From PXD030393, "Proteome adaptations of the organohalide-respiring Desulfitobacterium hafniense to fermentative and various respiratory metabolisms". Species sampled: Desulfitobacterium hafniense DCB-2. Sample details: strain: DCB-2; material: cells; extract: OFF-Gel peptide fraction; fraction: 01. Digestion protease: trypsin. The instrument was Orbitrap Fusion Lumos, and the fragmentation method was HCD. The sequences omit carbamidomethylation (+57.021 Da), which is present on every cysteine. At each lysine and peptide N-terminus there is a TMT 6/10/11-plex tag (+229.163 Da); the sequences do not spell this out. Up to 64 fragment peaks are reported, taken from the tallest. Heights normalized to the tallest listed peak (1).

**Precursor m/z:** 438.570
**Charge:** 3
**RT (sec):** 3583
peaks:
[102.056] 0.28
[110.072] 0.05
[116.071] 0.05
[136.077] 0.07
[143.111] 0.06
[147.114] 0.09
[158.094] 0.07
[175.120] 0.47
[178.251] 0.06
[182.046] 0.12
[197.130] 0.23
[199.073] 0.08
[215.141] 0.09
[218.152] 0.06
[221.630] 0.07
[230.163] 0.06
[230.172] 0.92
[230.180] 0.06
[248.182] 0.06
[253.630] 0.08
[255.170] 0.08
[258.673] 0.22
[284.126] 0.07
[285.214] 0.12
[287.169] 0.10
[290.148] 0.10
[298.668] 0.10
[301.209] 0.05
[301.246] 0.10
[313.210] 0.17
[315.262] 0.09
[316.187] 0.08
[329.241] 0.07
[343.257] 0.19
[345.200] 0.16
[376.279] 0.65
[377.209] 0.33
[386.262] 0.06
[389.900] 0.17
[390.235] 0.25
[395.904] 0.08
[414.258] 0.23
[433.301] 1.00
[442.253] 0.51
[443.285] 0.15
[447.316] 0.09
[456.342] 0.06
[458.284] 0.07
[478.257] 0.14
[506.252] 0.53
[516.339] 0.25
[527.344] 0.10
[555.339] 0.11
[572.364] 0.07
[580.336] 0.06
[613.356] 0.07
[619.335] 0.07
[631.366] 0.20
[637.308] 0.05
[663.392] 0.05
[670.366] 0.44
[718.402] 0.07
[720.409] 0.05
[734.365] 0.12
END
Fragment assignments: Imm-E (102.056) | cleaved tag (230.172) | y1 (376.279) | b1 (377.209) | y2 (433.301) | b2-CH4SO (442.253) | a2 (478.257) | b2 (506.252) | y3-CH4SO (516.339) | b3-CH4SO (555.339) | y3 (580.336) | b3 (619.335) | y4-CH4SO (631.366) | b4-CH4SO (670.366) | b4 (734.365)
Top candidate: M(+15.99)ELDM(+15.99)GK
ID confidence: confident
Other contenders: nothing close
Bond coverage: 6 of 6; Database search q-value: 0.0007; Taxon: Desulfitobacterium hafniense; Residues whose order the peaks leave open: none